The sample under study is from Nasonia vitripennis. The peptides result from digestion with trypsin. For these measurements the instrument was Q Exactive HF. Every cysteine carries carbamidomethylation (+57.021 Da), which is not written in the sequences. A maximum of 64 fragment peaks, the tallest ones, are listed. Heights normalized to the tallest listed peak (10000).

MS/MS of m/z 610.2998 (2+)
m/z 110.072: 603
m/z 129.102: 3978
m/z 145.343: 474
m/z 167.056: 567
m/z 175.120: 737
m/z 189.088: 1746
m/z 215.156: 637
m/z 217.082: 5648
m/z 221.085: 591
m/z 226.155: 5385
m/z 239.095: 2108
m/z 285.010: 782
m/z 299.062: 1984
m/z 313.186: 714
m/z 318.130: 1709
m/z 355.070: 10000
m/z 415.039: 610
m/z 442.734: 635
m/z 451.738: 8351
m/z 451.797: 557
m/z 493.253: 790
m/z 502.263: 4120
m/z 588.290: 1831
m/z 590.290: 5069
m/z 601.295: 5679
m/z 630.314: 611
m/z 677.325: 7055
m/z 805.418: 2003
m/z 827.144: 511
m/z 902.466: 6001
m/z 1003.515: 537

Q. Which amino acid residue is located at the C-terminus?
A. Arginine, i.e. R.

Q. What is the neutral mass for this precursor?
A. Multiplying (m/z − 1.00728) by 2 gives a neutral mass of 1218.585 Da.

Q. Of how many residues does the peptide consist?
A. A total of 12 residues.

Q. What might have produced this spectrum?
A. {"SETPKSPSGSSR": 0.99}

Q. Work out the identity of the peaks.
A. 175.120 = y1, 189.088 = a2, 217.082 = b2, 226.155 = internal-PK, 313.186 = internal-PKS, 318.130 = b3, 442.734 = y9-H2O++, 451.738 = y9++, 493.253 = y10-H2O++, 502.263 = y10++, 590.290 = y6, 601.295 = prec-H2O++, 630.314 = b6, 677.325 = y7, 805.418 = y8, 902.466 = y9, 1003.515 = y10

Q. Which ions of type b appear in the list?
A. b2, b3 and b6.

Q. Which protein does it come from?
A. EF-hand domain-containing protein (100115182, K7IPE2), residues 40 to 51.

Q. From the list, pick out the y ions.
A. y1, y6, y7, y8, y9 and y10.

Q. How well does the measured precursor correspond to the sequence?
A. The calculated value is m/z 610.2993, and the resulting error is +0.8 ppm.